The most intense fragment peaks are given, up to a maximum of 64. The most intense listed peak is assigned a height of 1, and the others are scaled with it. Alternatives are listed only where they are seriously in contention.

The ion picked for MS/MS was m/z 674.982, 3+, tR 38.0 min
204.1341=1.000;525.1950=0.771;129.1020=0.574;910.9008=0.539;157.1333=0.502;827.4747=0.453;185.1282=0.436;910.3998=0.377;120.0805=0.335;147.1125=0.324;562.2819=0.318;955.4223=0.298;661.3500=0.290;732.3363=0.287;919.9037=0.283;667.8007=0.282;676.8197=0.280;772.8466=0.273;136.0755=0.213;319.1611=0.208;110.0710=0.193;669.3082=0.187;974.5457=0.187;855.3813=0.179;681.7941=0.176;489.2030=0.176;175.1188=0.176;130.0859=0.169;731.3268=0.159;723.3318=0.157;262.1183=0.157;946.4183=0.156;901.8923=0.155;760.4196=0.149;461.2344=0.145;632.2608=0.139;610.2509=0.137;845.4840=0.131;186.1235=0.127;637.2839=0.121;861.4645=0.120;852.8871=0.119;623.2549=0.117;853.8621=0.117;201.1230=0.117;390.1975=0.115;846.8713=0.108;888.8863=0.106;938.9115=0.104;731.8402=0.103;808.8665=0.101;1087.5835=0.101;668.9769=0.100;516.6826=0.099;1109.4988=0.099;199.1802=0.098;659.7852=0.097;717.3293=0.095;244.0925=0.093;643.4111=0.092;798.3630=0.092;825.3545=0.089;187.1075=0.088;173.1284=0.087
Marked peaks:
m/z 204.1341: y2
m/z 129.1020: y1-H2O
m/z 910.9008: y18-H2O^2
m/z 157.1333: a2
m/z 185.1282: b2
m/z 147.1125: y1
m/z 562.2819: y6
m/z 955.4223: y19^2
m/z 661.3500: y7
m/z 732.3363: y15-NH3^2
m/z 919.9037: y18^2
m/z 676.8197: y14^2
m/z 319.1611: y3
m/z 669.3082: p-NH3^3
m/z 974.5457: y10
m/z 855.3813: y17^2
m/z 130.0859: y1-NH3
m/z 946.4183: y19-H2O^2
m/z 760.4196: y8
m/z 461.2344: y5
m/z 186.1235: y2-H2O
m/z 637.2839: y19^3
m/z 861.4645: y9
m/z 201.1230: internal TV
m/z 390.1975: y4
m/z 846.8713: y17-NH3^2
m/z 731.8402: y15-H2O^2
m/z 668.9769: p-H2O^3
m/z 244.0925: internal EN
m/z 798.3630: y16^2
m/z 187.1075: y2-NH3
m/z 173.1284: internal TV-CO
ID: LAENDQPAGDLTVVTAADGK plus a calcium ion in place of two protons (+37.947 Da), site not determined
How sure: 90%
Protein match: Lipocalin-like domain-containing protein (CUB97_06975, A0A2M8M9W2) | Location: 60-79 | Organism: Prevotella intermedia | Observed mass: 2021.924 Da

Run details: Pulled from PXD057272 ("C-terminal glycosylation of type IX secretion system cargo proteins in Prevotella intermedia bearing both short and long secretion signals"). Origin (species): Prevotella intermedia ATCC 25611 = DSM 20706. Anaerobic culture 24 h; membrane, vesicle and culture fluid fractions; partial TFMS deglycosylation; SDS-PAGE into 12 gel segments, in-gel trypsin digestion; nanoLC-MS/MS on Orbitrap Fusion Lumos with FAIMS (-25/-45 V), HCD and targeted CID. Experimental condition: strain: ATCC 25611; medium: brain-heart infusion and tryptic soy broth with hemin, vitamin K and cysteine; time: 24 h growth. Enzyme used for proteolysis: trypsin. The peptides were measured on Orbitrap Fusion Lumos.